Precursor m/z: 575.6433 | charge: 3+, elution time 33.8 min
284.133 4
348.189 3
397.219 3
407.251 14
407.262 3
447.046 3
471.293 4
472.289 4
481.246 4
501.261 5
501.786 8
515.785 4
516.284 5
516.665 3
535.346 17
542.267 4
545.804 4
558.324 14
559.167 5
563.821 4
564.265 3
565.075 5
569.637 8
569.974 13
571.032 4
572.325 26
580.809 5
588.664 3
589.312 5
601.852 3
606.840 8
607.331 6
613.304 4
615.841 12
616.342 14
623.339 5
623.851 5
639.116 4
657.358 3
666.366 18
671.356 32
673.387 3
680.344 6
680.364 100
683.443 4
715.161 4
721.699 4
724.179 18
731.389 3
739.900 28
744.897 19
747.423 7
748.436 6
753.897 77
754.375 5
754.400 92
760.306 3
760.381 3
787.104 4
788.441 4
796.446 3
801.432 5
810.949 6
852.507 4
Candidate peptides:
1. RIHKPDPWLSEFLS	99%
Modified residues: none
Calculated mass: 1723.9046 Da
Precursor mass error: +2.0 ppm
Matched intensity: 65%
Backbone bonds with an ion: 8 of 13
Protein match: Peroxisomal bifunctional enzyme (Ehhadh, Q9DBM2)
Protein positions: 583-596
Stretches of unproven order: R1-H3, P5-D6, P7-W8, L13-S14
What each peak is:
* 407.251 = b3
* 535.346 = b4
* 747.423 = b6
* 515.785 = b8^2
* 572.325 = b9^2
* 615.841 = b10^2
* 680.364 = b11^2
* 753.897 = b12^2
* 348.189 = y3-H2O
* 564.265 = y5-H2O
* 606.840 = b10-H2O^2
* 607.331 = b10-NH3^2
* 671.356 = b11-H2O^2
* 744.897 = b12-H2O^2
* 801.432 = b13-H2O^2
* 569.637 = precursor-H2O^3
* 516.284 = b8^2 iso1
* 569.974 = precursor-H2O^3 iso1
* 616.342 = b10^2 iso1
* 754.400 = b12^2 iso1

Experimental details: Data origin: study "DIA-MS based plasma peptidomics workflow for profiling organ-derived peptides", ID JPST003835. The analysed material came from Mus musculus. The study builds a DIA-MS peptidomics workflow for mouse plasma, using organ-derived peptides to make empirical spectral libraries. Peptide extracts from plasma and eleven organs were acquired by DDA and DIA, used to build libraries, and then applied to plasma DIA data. Sample details: material: kidney; extract: endogenous peptide extract. Note that the peptides were measured with no protease digestion. Instrument: timsTOF HT.